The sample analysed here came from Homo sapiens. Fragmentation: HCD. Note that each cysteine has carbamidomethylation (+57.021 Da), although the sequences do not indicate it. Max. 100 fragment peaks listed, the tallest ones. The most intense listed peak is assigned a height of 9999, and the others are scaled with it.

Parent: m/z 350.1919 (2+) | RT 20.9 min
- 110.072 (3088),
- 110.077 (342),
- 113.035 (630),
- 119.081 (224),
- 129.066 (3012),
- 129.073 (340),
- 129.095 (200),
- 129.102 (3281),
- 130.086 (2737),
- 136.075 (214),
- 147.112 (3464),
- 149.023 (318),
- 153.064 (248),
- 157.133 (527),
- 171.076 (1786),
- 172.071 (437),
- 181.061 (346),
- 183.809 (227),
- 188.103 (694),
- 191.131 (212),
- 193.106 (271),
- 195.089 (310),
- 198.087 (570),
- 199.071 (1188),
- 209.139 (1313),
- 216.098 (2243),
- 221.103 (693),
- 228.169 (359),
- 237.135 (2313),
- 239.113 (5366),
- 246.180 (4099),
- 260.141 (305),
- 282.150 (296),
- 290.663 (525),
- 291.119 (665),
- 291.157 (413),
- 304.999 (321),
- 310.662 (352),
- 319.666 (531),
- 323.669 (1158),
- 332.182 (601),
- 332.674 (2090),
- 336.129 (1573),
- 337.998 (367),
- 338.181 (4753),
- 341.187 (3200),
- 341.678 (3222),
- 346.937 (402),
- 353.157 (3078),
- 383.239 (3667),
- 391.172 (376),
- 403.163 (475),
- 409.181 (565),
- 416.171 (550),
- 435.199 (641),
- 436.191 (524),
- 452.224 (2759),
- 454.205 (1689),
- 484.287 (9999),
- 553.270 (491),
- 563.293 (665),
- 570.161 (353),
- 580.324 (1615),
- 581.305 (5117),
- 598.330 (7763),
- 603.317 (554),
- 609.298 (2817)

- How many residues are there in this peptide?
  A total of 6 residues.

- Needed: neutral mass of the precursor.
  Evaluating 2 × (m/z − 1.00728) gives 698.369 Da.

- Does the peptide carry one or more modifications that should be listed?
  Nope.

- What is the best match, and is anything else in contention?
  TNTHVK
Confidence: 99%

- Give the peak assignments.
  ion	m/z
y1	147.112
y2	246.180
y3	383.239
y4	484.287
y5	598.330
b2	216.098
b4	454.205
b5	553.270
y1-H2O	129.102
y1-NH3	130.086
y2-H2O	228.169
y5-H2O	580.324
y5-NH3	581.305
y5-H2O++	290.663
y5-NH3++	291.157
b2-H2O	198.087
b2-NH3	199.071
b4-H2O	436.191
a2	188.103
parent-H2O++	341.187
parent-NH3++	341.678
int(HV-CO)	209.139
int(TH-H2O)	221.103
int(HV)	237.135
int(TH)	239.113
int(THV)	338.181
int(NTH)	353.157
int(NTHV)	452.224
imm H	110.072

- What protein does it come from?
  Tropomodulin-2 (TMOD2, Q9NZR1), residues 224 to 229; the same sequence is also encoded elsewhere (other genes: 1).